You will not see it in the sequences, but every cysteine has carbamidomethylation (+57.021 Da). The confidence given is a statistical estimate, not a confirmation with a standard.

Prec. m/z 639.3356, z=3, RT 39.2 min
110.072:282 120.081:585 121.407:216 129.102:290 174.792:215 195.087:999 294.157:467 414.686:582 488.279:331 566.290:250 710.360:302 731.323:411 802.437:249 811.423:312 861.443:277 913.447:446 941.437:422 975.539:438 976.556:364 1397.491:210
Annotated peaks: 195.087 b2, 414.686 b8++, 294.157 b3, 913.447 a9, 975.539 y9, 941.437 b9, 731.323 b7, 488.279 y9++, 129.102 y1-H2O, 110.072 imm(H), 861.443 y16++
Matches:
- GHVTQDAPIPGSPLYTIK with a sodium ion in place of a proton (+21.982 Da) (unlocalised): toss-up

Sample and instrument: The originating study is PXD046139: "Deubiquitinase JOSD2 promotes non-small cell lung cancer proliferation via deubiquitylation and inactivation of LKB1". The material is from Homo sapiens. Enzymatic digestion was performed using trypsin. Fragmentation by HCD; spectra measured on Q Exactive Plus.